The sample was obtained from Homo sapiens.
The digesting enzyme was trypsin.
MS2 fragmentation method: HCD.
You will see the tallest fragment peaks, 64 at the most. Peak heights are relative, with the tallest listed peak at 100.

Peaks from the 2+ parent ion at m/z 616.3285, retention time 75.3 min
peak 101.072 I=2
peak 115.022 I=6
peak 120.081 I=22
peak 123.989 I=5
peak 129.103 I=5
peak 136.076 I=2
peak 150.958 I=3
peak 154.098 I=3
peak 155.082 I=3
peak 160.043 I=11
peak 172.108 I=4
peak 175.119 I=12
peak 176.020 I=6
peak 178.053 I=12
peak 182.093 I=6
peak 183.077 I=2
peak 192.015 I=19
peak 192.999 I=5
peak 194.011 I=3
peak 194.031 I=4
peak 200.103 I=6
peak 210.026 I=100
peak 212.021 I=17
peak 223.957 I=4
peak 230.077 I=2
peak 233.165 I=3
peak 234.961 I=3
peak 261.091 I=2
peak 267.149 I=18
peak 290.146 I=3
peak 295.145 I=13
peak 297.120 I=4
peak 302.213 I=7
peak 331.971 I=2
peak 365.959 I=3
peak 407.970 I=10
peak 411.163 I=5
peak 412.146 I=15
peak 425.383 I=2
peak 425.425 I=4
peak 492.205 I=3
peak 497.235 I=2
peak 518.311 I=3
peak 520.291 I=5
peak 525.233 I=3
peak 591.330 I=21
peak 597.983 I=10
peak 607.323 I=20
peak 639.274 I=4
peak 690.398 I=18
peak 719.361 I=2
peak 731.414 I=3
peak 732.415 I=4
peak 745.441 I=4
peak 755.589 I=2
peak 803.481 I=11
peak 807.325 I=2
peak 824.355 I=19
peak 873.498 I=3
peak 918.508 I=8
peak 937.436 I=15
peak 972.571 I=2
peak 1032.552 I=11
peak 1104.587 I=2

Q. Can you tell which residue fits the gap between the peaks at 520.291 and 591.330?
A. A gap of 71.039 fits alanine (A), residue mass 71.037.

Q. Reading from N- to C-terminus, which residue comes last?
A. R = arginine.

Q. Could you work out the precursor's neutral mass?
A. 1230.642 Da, found by subtracting 1.00728 from the m/z and multiplying the difference by 2.

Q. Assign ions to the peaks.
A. y1 +R 175.119, y4 +TLM 520.291, y5 +A 591.330, y6 +V 690.398, y7 +L 803.481, y8 +D 918.508, y9 +N 1032.552, b2 +QA 200.103, b2-H2O 182.093, b2-NH3 183.077, b3-NH3 297.120, b4-H2O 411.163, b4-NH3 412.146, b5-NH3 525.233, a1 101.072, a2 172.108, prec-H2O 2+ 607.323

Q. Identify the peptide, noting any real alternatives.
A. QANDLVATLMR (secure)

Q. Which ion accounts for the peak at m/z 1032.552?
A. m/z 1032.552 is due to y9, that is, the last 9 residues (NDLVATLMR), charge 1+.

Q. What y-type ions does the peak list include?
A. y1, y4, y5, y6, y7, y8 and y9.

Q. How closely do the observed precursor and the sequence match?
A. Calculated m/z 616.3268 implies an error of +2.8 ppm.